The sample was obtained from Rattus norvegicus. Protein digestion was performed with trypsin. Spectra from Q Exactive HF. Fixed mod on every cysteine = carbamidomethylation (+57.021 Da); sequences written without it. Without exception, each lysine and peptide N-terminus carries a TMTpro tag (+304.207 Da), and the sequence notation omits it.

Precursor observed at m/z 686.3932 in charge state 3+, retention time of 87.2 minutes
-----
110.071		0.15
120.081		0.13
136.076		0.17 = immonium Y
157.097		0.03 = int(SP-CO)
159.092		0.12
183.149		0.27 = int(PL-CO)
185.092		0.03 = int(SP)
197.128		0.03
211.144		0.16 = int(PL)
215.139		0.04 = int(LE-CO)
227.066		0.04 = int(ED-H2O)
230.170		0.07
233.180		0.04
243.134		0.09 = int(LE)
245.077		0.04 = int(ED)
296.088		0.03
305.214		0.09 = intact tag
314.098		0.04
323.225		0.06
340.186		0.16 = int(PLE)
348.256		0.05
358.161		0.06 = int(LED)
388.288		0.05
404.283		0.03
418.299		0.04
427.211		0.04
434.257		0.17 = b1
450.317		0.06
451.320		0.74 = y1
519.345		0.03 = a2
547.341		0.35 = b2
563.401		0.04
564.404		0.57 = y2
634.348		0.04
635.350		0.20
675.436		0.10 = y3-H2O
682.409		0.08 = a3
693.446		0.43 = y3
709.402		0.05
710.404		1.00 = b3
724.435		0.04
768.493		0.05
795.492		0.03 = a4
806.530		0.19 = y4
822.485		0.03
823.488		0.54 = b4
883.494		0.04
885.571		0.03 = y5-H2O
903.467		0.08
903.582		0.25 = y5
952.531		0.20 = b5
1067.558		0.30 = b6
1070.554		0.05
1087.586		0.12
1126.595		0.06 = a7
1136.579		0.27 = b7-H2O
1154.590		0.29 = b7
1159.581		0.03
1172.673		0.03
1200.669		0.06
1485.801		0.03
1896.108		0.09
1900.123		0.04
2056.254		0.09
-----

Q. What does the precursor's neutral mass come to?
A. (m/z − 1.00728) × 3 = 2056.158 Da.

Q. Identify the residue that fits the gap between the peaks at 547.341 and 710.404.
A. Gap of 163.063 observed, consistent with residue mass 163.063 for tyrosine (Y).

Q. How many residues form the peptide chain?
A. Peptide length = 12 residues.

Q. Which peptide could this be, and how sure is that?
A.
1) ELYLEDSPLELK - 99%

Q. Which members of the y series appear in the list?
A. y1, y2, y3, y4 and y5.

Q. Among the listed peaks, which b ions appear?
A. b1, b2, b3, b4, b5, b6 and b7.

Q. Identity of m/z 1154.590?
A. The peak at m/z 1154.590 is the ion b7, which here means the first 7 residues (ELYLEDS), charge 1+.